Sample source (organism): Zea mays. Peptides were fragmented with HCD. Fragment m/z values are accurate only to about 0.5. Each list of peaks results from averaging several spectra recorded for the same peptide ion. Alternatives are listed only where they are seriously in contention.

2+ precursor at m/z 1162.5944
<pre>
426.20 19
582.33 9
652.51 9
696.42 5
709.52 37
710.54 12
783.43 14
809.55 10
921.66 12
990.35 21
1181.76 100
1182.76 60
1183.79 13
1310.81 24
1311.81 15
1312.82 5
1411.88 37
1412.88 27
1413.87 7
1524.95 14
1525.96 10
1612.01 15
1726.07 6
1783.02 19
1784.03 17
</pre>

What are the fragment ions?
426.20 b4-NH3, 582.33 b6-NH3, 652.51 y5, 696.42 b7-NH3, 709.52 y6, 710.54 y6 iso1, 783.43 b8-NH3, 921.66 y8, 990.35 y18++, 1181.76 y10, 1182.76 y10 iso1, 1310.81 y11, 1311.81 y11 iso1, 1411.88 y12, 1412.88 y12 iso1, 1524.95 y13, 1525.96 y13 iso1, 1612.01 y14, 1726.07 y15, 1783.02 y16, 1784.03 y16 iso1

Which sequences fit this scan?
1. C[Carbamidomethyl]ANPVGNSLTEPYIVGHNLLR - 0.99

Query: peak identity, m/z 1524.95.
The signal at m/z 1524.95 corresponds to y13, namely the last 13 residues (LTEPYIVGHNLLR), charge 1+.

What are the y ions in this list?
y5, y6, y8, y10, y11, y12, y13, y14, y15, y16 and y18.

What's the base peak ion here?
What appears at m/z 1181.76 is y10, namely the last 10 residues (PYIVGHNLLR), charge 1+.